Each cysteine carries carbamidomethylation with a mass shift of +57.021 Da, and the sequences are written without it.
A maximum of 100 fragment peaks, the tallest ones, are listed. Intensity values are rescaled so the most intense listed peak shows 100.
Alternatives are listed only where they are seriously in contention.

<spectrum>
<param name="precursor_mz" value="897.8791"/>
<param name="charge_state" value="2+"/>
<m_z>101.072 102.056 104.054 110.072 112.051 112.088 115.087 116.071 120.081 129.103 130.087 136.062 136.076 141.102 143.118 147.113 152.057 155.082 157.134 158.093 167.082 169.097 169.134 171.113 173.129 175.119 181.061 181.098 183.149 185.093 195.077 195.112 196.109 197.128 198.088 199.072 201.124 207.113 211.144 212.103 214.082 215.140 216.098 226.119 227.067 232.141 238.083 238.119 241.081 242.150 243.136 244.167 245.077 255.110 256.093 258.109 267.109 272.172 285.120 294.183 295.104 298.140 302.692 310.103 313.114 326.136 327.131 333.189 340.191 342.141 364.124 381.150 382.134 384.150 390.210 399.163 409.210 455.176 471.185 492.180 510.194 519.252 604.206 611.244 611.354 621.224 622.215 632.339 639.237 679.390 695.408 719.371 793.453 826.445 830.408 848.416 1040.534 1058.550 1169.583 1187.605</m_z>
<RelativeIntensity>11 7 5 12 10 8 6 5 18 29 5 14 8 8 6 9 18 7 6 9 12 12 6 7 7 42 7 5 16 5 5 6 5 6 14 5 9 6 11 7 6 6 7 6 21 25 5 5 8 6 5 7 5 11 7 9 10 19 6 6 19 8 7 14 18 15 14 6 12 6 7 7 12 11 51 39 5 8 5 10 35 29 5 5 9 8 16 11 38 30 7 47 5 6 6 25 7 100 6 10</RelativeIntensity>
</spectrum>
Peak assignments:
- 175.119: y1 +R
- 232.141: y2 +G
- 333.189: y3 +T
- 390.210: y4 +G
- 519.252: y5 +E
- 632.339: y6 +I
- 719.371: y7 +S
- 848.416: y8 +E
- 1058.550: y10 +PL
- 1187.605: y11 +E
- 256.093: b3 +[Gln->pyro-Glu]-QGS
- 313.114: b4 +G
- 158.093: y1-NH3
- 830.408: y8-H2O
- 1040.534: y10-H2O
- 1169.583: y11-H2O
- 238.083: b3-H2O
- 295.104: b4-H2O
- 382.134: b5-H3PO4
- 510.194: b6-H3PO4
- 639.237: b7-H3PO4
- 285.120: a4
- 173.129: internal SI-CO
- 183.149: internal PL-CO
- 198.088: internal GTG-H2O
- 201.124: internal SI
- 211.144: internal PL
- 215.140: internal LE-CO
- 216.098: internal GTG
- 243.136: internal LE
- 258.109: internal QE
- 101.072: Imm-Q
- 102.056: Imm-E
- 112.088: Imm-R-NH3
Top hit: [Gln->pyro-Glu]-QGSGS[Phospho]QEPLESIEGTGR
Confidence: 95%
Also possible: [Gln->pyro-Glu]-QGS[Phospho]GSQEPLESIEGTGR [5%]
Formula: C69H112N21O33P
Precursor mass error: -1.8 ppm
Bond coverage: 12 of 16
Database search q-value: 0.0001
Species: Neurospora crassa
Measured neutral mass: 1793.744 Da
Order taken from the database: Q1-S3, S5-Q6, P8-L9

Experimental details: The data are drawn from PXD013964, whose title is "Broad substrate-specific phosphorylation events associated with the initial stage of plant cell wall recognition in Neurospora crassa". In terms of species, the sample is from Neurospora crassa. Sample conditions: strain: FGSC 2489; genotype: wild type; medium: Vogel's salts, pre-grown on 2% sucrose; treatment: D-xylose; dose: 2 mM; time: 2 minute; extract: IMAC phosphopeptide enrichment. Peptides were produced with trypsin as the protease. MS/MS acquired on Q Exactive.